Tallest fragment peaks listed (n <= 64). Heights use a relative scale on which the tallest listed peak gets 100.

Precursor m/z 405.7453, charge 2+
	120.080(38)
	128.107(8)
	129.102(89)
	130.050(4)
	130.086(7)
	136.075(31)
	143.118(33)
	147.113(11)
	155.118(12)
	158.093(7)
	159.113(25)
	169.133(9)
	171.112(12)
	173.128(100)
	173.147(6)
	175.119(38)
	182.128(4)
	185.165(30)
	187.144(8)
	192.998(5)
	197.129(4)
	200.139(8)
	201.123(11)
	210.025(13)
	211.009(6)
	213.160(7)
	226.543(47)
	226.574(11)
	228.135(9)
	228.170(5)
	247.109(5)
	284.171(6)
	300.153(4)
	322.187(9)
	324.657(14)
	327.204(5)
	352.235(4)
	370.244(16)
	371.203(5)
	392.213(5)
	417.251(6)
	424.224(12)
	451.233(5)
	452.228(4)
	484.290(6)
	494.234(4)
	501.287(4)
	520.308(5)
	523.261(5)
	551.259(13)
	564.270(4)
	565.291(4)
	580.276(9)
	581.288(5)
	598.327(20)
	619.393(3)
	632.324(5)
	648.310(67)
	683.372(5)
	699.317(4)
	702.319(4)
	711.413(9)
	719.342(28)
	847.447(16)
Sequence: VINLSHK
How sure: strong, 85%
Close rivals: nothing close
Modifications: none
Chemical formula: C36H63N11O10
Monoisotopic mass: 809.4759 Da
Intensity explained: 21%
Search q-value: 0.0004
Protein: FprA family A-type flavoprotein (CBS1_09745, A0ABX5QU41)
Position in protein: 324-330
Precursor neutral mass: 809.476 Da
Stretches of unproven order: none
Interpreted peaks:
	120.080(38) "?"
	128.107(8) "?"
	129.102(89) "y1-18"
	130.050(4) "?"
	130.086(7) "y1-17"
	136.075(31) "?"
	143.118(33) "?"
	147.113(11) "y1"
	155.118(12) "?"
	158.093(7) "?"
	159.113(25) "?"
	169.133(9) "?"
	171.112(12) "?"
	173.128(100) "?"
	173.147(6) "?"
	175.119(38) "?"
	182.128(4) "?"
	185.165(30) "a2"
	187.144(8) "?"
	192.998(5) "?"
	197.129(4) "?"
	200.139(8) "?"
	201.123(11) "?"
	210.025(13) "?"
	211.009(6) "?"
	213.160(7) "b2"
	226.543(47) "?"
	226.574(11) "?"
	228.135(9) "?"
	228.170(5) "?"
	247.109(5) "?"
	284.171(6) "y2"
	300.153(4) "?"
	322.187(9) "?"
	324.657(14) "?"
	327.204(5) "b3"
	352.235(4) "?"
	370.244(16) "?"
	371.203(5) "y3"
	392.213(5) "?"
	417.251(6) "?"
	424.224(12) "?"
	451.233(5) "?"
	452.228(4) "?"
	484.290(6) "y4"
	494.234(4) "?"
	501.287(4) "?"
	520.308(5) "?"
	523.261(5) "?"
	551.259(13) "?"
	564.270(4) "?"
	565.291(4) "?"
	580.276(9) "?"
	581.288(5) "?"
	598.327(20) "y5"
	619.393(3) "?"
	632.324(5) "?"
	648.310(67) "?"
	683.372(5) "?"
	699.317(4) "?"
	702.319(4) "?"
	711.413(9) "y6"
	719.342(28) "?"
	847.447(16) "?"

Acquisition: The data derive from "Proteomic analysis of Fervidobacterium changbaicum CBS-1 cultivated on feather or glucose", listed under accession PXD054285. The sample was obtained from Fervidobacterium changbaicum. Sample conditions: strain: CBS-1; genome: CP026721. Peptides were generated by digestion with trypsin. Mass spectrometer used: Orbitrap Exploris 480.